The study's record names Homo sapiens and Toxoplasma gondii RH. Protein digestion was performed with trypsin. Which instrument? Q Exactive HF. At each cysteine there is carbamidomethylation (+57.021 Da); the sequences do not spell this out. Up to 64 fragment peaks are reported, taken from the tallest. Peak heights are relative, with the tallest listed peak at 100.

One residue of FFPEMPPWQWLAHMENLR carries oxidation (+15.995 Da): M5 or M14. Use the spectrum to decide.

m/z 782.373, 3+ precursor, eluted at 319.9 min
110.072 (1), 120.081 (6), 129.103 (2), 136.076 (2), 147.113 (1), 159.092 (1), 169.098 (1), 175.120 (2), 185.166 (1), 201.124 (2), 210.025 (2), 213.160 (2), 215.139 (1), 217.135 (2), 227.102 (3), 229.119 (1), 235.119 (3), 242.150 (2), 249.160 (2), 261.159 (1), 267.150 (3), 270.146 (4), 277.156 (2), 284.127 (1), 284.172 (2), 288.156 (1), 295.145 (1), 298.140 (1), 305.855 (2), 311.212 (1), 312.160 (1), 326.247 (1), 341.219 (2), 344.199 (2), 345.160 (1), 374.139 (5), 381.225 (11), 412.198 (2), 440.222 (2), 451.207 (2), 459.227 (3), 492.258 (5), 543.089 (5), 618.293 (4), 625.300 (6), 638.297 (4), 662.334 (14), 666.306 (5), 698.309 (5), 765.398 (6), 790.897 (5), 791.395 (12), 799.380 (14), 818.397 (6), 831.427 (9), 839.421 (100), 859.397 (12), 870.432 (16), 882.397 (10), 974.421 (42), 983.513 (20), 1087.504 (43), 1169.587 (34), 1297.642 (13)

site: M5 | peptide: FFPEM(ox)PPWQWLAHMENLR. What is seen for y13 2+ at 839.421, y8 at 983.513 and y9 at 1169.587 fits M5 and does not fit M14.

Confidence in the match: 99%
Peak annotations: imm H at 110.072; imm F at 120.081; imm W at 159.092; y1 at 175.120; int PE at 227.102; a2 at 267.150; b2 at 295.145; int PEM(ox) at 374.139; int PWQ at 412.198; y8 2+ at 492.258; y5 at 662.334; y12 2+ at 790.897; y6 at 799.380; y13 2+ at 839.421; y7 at 870.432; y8 at 983.513; y9 at 1169.587; y10 at 1297.642